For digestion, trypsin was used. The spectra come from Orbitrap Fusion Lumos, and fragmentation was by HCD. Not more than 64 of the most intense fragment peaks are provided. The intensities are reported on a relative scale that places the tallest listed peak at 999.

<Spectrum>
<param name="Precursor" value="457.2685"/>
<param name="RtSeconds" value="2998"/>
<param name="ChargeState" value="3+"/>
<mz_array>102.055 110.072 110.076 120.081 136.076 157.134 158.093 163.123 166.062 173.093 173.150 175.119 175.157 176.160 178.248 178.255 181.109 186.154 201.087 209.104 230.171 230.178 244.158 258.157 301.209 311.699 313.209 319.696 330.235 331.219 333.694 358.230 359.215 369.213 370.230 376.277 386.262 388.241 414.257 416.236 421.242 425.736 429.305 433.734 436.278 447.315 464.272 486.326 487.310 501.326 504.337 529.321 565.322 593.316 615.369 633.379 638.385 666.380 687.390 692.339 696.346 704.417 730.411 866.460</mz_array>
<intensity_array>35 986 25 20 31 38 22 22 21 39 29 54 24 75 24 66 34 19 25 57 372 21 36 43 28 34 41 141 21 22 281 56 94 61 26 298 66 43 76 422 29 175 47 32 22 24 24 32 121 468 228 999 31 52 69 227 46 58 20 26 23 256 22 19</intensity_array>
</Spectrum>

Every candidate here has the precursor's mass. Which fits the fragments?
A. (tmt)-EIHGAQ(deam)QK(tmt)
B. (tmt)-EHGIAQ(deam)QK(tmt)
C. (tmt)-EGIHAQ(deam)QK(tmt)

Candidate C. Count of matched b and y ions: 10 for A, 10 for B and 13 for C.

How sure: 99%
Annotation:
102.055  E immonium
110.072  H immonium
173.093  int(AQ(deam)-CO)
181.109  int(HA-CO)
201.087  int(AQ(deam))
209.104  int(HA)
230.171  intact tag
244.158  y_2-NH3 2+
331.219  a_1
333.694  b_4 2+
359.215  b_1
369.213  b_5 2+
376.277  y_1
388.241  a_2
416.236  b_2
421.242  y_5 2+
433.734  b_6 2+
486.326  y_2-H2O
487.310  y_2-NH3
501.326  a_3
504.337  y_2
529.321  b_3
615.369  y_3-H2O
633.379  y_3
638.385  a_4
666.380  b_4
687.390  y_4-NH3
704.417  y_4
866.460  b_6